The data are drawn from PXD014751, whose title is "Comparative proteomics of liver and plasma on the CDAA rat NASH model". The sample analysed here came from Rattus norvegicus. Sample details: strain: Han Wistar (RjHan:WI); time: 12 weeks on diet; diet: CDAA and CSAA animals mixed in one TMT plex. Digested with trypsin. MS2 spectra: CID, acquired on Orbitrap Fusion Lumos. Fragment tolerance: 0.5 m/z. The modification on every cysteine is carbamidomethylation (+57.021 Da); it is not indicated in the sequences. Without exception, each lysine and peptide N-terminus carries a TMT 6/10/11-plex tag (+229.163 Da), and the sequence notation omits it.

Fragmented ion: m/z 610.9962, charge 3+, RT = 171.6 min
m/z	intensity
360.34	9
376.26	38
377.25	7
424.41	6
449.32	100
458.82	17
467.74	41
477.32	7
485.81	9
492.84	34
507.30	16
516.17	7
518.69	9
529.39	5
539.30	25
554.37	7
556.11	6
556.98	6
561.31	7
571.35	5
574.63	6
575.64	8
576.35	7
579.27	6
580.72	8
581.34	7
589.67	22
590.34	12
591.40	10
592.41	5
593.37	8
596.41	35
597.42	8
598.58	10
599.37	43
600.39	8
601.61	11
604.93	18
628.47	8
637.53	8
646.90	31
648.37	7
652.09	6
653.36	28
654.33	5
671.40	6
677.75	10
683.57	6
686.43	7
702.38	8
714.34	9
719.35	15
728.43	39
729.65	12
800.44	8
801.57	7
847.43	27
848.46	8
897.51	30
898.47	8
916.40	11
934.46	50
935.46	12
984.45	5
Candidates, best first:
- DVFGAQSPFGGYK 99%
Modified residues: only the fixed ones
Calculated mass: 1829.9718 Da
Intensity explained: 66%
Backbone bonds with an ion: 9 of 12
Precursor neutral mass: 1829.967 Da
Cleavage: one end was not made by the enzyme
Peak annotations:
  376.26 y1
  539.30 y2
  596.41 y3
  653.36 y4
  800.44 y5
  897.51 y6
  449.32 y6²⁺
  984.45 y7
  492.84 y7²⁺
  648.37 b4
  719.35 b5
  360.34 b5²⁺
  847.43 b6
  424.41 b6²⁺
  934.46 b7
  467.74 b7²⁺
  589.67 b9²⁺
  646.90 b11²⁺
  728.43 b12²⁺
  579.27 y3-NH3
  458.82 b7-H2O²⁺
  507.30 b8-H2O²⁺
  377.25 y1+i
  597.42 y3+i
  654.33 y4+i
  848.46 b6+i
  898.47 y6+i
  935.46 b7+i